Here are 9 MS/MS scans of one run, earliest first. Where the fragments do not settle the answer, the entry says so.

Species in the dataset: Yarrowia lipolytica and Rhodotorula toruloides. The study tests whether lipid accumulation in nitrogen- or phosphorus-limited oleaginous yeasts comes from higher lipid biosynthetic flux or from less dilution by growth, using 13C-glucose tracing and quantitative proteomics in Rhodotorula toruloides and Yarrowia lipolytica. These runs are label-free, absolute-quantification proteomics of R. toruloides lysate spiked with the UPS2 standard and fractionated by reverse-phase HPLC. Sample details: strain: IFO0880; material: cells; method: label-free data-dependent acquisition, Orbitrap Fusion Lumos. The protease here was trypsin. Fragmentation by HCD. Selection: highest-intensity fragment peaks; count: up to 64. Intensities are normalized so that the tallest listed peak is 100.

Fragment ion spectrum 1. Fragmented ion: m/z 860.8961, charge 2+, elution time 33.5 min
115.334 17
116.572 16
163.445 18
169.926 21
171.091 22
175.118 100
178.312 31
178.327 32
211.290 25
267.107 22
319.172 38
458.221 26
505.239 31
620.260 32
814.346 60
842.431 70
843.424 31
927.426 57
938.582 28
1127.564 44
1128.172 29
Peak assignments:
y1: 175.118
y8: 814.346
y9: 927.426
y11: 1127.564
y3: 319.172
y6: 620.260
y5: 505.239
Best match: TSGNYATVIGHDADSGR
Assignment confidence: highly likely, 90%
Theoretical neutral mass: 1719.7812 Da
Error: -2.1 ppm
Protein match: 60S ribosomal protein L2 (FGENESH: predicted gene_1.22, A0A061BIG9)
Protein positions: 128-144
Organism: Rhodotorula toruloides
Residues the ladder does not order: T1-A6, T7-V8, G10-H11, A13-D14, S15-G16

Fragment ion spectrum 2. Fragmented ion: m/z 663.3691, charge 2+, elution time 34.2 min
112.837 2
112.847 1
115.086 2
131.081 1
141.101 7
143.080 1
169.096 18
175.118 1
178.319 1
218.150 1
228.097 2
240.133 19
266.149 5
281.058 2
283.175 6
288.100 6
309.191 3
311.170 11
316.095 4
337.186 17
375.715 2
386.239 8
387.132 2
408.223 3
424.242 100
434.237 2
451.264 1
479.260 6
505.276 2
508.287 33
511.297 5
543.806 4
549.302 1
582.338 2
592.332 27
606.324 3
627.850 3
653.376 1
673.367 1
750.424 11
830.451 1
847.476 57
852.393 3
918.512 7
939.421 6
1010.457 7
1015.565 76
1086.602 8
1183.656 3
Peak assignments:
y9^2+: 424.242
y11: 1015.565
y9: 847.476
y11^2+: 508.287
y13^2+: 592.332
b3: 240.133
AP internal: 169.096
APAP internal: 337.186
b4: 311.170
y8: 750.424
y12: 1086.602
AP-CO internal: 141.101
y10: 918.512
b6: 479.260
a4: 283.175
y5: 511.297
PAP internal: 266.149
y12^2+: 543.806
y14^2+: 627.850
y13: 1183.656
b5: 408.223
y8^2+: 375.715
PAPPAA internal: 505.276
a2: 115.086
y6: 582.338
PAPAP internal: 434.237
y9-NH3: 830.451
b2: 143.080
b8: 673.367
a6: 451.264
y7: 653.376
y1: 175.118
Best match: AAPAPAPPAAPAPAR
Assignment confidence: almost certain, 99%
Theoretical neutral mass: 1324.7252 Da
Error: -1.1 ppm
Residues the ladder does not order: P11-A14

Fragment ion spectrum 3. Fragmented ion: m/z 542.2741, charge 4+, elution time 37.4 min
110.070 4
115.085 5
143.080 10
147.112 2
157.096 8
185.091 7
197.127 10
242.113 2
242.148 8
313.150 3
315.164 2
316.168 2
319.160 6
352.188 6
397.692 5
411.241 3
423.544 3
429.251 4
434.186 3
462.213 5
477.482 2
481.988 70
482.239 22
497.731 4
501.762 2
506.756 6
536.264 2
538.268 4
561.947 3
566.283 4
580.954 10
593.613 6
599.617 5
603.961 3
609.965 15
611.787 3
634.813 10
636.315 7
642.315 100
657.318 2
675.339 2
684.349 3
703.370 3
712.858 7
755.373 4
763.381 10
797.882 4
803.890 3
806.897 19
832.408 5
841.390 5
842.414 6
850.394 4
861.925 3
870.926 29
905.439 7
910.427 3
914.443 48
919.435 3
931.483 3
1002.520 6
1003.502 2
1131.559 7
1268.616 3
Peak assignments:
y19^3+: 642.315
y19^4+: 481.988
y18^2+: 914.443
y17^2+: 870.926
y19^4+ iso1: 482.239
y15^2+: 806.897
y18^3+: 609.965
y14^2+: 763.381
y11^2+: 634.813
b2: 143.080
y17^3+: 580.954
VP internal: 197.127
b3: 242.148
GV internal: 157.096
y13^2+: 712.858
PS internal: 185.091
y18-H2O^2+: 905.439
y10: 1131.559
y16^2+: 842.414
y9: 1002.520
y3: 319.160
y20^4+: 506.756
y6^2+: 352.188
a2: 115.085
y7: 832.408
y15^3+: 538.268
y15-H2O^2+: 797.882
y10^2+: 566.283
imm(H): 110.070
y8: 931.483
y6: 703.370
y11: 1268.616
y11^3+: 423.544
PSGA internal: 313.150
y4: 434.186
y12^2+: 684.349
y17-H2O^2+: 861.925
y16^3+: 561.947
y1: 147.112
y20^3+: 675.339
PSG internal: 242.113
y20-H2O^2+: 1003.502
y9^2+: 501.762
Best match: AAVPSGASTGVHEAVELRDGDK
Assignment confidence: almost certain, 99%
Theoretical neutral mass: 2165.0713 Da
Error: -1.8 ppm
Residues the ladder does not order: L17-R18, G20-D21

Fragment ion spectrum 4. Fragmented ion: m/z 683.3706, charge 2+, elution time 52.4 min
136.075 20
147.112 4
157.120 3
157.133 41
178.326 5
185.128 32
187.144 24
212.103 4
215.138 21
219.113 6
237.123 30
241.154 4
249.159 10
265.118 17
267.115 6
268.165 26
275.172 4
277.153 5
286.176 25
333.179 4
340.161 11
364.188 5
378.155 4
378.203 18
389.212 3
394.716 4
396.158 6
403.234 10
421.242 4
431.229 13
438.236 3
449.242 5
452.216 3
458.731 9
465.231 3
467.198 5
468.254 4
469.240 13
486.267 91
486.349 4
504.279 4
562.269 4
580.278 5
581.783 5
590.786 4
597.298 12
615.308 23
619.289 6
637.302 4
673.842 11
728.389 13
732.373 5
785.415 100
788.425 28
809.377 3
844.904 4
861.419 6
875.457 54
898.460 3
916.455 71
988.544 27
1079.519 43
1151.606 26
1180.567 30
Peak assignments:
y9-NH3^2+: 486.267
y8: 875.457
y7: 788.425
y9: 988.544
y10: 1151.606
a2: 187.144
b2: 215.138
imm(Y): 136.075
b3: 378.203
YIS internal: 364.188
y7^2+: 394.716
y8^2+: 438.236
Best match: TLYISPNTTSIR
Assignment confidence: about even, 50%
Looks chimeric with: ALTYMGLEPNQK (2+), giving y1 147.112, b2 185.128, y2 275.172, b3 286.176, y3 389.212, b4 449.242, b5 580.278, y5 615.308, b6 637.302, y6 728.389, y7 785.415, y8 916.455, y9 1079.519, y10 1180.567

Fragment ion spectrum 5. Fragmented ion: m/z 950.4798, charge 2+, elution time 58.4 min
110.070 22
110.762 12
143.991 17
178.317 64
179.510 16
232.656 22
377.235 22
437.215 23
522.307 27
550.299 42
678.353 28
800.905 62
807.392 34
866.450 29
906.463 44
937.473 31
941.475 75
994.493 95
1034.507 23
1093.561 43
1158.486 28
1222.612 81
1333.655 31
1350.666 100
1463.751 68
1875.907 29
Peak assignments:
y13: 1350.666
y10: 994.493
y12: 1222.612
prec-H2O^2+: 941.475
y14: 1463.751
y15^2+: 800.905
b8: 906.463
y11: 1093.561
b5: 550.299
b7: 807.392
y9: 937.473
y13-NH3: 1333.655
y8: 866.450
b6: 678.353
a5: 522.307
b4: 437.215
imm(H): 110.070
Best match: IGEHLQEVGAEFGVTTGR
Assignment confidence: highly likely, 90%
Theoretical neutral mass: 1898.9486 Da
Error: -1.9 ppm
Residues the ladder does not order: I1-E3, E11-R18

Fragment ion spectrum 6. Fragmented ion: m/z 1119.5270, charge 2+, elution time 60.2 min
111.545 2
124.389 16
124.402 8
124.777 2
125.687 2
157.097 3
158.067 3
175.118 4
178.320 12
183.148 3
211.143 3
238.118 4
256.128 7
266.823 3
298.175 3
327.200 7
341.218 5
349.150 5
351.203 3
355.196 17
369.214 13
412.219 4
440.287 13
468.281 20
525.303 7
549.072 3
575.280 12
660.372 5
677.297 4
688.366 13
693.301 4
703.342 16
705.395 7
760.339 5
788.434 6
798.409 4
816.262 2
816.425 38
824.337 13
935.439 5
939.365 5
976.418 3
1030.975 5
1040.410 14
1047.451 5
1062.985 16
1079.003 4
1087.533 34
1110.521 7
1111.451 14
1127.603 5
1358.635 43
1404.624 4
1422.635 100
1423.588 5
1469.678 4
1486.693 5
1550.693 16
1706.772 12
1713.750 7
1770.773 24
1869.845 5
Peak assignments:
y13: 1422.635
y13-CH4SO: 1358.635
b8: 816.425
prec-CH4SO^2+: 1087.533
y16: 1770.773
b5: 468.281
PSAV internal: 355.196
y14: 1550.693
y20^2+: 1062.985
y10: 1111.451
y9: 1040.410
b7: 688.366
y7: 824.337
b4: 369.214
a5: 440.287
PSAVGY internal: 575.280
y16-CH4SO: 1706.772
PSA internal: 256.128
y15: 1713.750
b6: 525.303
prec-H2O^2+: 1110.521
a8: 788.434
a7: 660.372
y10-CH4SO: 1047.451
y8: 939.365
y7-CH4SO: 760.339
y14-CH4SO: 1486.693
y17: 1869.845
b11: 1127.603
GYQ internal: 349.150
a4: 341.218
PSA-H2O internal: 238.118
b8-H2O: 798.409
PSAVG internal: 412.219
y6: 693.301
y13-H2O: 1404.624
y1: 175.118
b4-H2O: 351.203
y9-CH4SO: 976.418
b2: 211.143
b3: 298.175
VG internal: 157.097
a2: 183.148
Best match: IPSAVGYQPTLATDMGGM(ox)QER
Assignment confidence: about even, 60%
Close rivals: IPSAVGYQPTLATDM(ox)GGMQER - less likely, 35%

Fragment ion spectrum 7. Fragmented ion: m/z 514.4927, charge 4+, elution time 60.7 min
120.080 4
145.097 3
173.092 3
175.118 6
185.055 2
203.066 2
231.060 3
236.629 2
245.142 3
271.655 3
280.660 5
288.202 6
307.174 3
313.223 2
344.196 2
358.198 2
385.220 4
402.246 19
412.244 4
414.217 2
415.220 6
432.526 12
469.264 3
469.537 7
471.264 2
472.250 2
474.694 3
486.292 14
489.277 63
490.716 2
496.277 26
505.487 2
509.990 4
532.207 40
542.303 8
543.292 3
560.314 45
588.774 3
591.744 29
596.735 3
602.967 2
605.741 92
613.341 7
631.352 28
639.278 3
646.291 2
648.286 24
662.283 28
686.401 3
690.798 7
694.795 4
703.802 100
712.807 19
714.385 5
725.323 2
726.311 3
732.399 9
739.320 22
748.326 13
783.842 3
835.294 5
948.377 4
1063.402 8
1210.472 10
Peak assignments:
b12-H2O^2+: 703.802
b10^2+: 605.741
y4: 489.277
y5: 560.314
b9^2+: 532.207
b11^2+: 662.283
y6: 631.352
b13-H2O^2+: 739.320
b12^2+: 712.807
y3: 402.246
b13^2+: 748.326
b10: 1210.472
y7: 732.399
b9: 1063.402
y5-H2O: 542.303
y6-H2O: 613.341
y2: 288.202
y1: 175.118
y5^2+: 280.660
y7-H2O: 714.385
b7: 835.294
b8: 948.377
imm(F): 120.080
prec-H2O^4+: 509.990
y3-NH3: 385.220
y5-H2O^2+: 271.655
b8^2+: 474.694
b10-H2O^2+: 596.735
b14^2+: 783.842
y4^2+: 245.142
y5-NH3: 543.292
y6-H2O^2+: 307.174
TA internal: 173.092
TA-CO internal: 145.097
b2: 231.060
y4-NH3: 472.250
y4-NH3^2+: 236.629
a2: 203.066
y4-H2O: 471.264
Best match: DDDTNHHIDFITAASNLR
Assignment confidence: almost certain, 99%
Theoretical neutral mass: 2053.9453 Da
Error: -1.8 ppm
Residues the ladder does not order: D3-H7

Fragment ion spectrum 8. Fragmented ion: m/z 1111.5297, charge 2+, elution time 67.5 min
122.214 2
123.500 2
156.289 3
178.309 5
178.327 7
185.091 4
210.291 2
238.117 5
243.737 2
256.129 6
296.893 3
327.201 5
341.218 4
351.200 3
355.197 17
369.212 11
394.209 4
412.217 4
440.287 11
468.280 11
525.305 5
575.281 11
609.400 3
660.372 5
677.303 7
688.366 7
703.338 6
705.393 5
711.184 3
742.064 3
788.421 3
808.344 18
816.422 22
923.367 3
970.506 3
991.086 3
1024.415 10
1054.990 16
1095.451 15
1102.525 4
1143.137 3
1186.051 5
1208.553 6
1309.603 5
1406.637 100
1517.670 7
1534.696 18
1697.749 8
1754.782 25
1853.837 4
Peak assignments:
y13: 1406.637
y16: 1754.782
b8: 816.422
y7: 808.344
y14: 1534.696
PSAV internal: 355.197
y20^2+: 1054.990
y10: 1095.451
a5: 440.287
PSAVGY internal: 575.281
b5: 468.280
b4: 369.212
y9: 1024.415
y15: 1697.749
y14-NH3: 1517.670
y6: 677.303
b7: 688.366
PSA internal: 256.129
a7: 660.372
b6: 525.305
PSA-H2O internal: 238.117
prec-H2O^2+: 1102.525
PSAVG internal: 412.217
y17: 1853.837
a4: 341.218
PS internal: 185.091
y8: 923.367
b4-H2O: 351.200
Best match: IPSAVGYQPTLATDMGGMQER
Assignment confidence: almost certain, 99%
Theoretical neutral mass: 2221.0507 Da
Error: -2.7 ppm
Residues the ladder does not order: P2-A4, P9-L11, G16-R21

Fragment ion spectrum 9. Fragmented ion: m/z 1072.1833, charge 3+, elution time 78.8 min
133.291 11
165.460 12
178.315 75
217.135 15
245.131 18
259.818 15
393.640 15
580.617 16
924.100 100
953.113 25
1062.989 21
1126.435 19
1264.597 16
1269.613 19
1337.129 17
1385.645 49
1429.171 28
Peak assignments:
y26^2+: 1385.645
y27^2+: 1429.171
y27^3+: 953.113
y11: 1269.613
b2: 245.131
y25^2+: 1337.129
a2: 217.135
Best match: IMISPDGDITVTNDGATIMGQMQVEHEIAK
Assignment confidence: about even, 60%